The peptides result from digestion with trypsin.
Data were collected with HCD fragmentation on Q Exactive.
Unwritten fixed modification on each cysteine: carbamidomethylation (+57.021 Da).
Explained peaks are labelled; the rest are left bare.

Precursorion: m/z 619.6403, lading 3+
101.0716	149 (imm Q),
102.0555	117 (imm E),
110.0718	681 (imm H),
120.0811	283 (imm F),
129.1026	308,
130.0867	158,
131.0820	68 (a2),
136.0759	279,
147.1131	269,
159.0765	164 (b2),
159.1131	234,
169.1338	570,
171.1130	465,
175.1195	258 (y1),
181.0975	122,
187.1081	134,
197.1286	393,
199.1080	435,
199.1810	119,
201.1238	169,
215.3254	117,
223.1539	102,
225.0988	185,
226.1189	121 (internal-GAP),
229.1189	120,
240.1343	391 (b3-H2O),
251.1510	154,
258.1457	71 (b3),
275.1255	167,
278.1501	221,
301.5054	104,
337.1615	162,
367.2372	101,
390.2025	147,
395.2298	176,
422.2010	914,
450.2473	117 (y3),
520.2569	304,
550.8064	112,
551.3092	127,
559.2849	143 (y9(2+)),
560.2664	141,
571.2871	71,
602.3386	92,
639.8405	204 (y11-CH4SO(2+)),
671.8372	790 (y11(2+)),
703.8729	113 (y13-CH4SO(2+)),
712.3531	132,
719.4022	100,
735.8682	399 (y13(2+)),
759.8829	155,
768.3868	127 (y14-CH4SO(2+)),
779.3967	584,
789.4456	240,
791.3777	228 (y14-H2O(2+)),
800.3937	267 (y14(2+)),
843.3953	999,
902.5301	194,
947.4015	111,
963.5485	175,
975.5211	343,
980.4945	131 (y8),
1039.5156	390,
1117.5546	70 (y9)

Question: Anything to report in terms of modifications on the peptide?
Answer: Yes, the following: oxidation on M11.

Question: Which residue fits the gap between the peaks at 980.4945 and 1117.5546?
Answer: Observed difference: 137.0601. Matching residue: histidine (H). Residue mass: 137.0589.

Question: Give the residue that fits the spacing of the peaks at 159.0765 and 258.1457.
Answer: The separation is 99.0692, consistent with valine (V) at residue mass 99.0684.

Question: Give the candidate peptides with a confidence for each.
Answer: ASVEGAPQHNM[Oxidation]VGLFQR (99%)

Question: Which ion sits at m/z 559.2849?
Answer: m/z 559.2849 is assigned as y9(2+), that is, the last 9 residues (HNMVGLFQR), charge 2+.

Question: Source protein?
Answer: Solute carrier family 25 member 24 (SLC25A24, A0A3Q2TTG3, Gallus gallus), residues 417 to 433.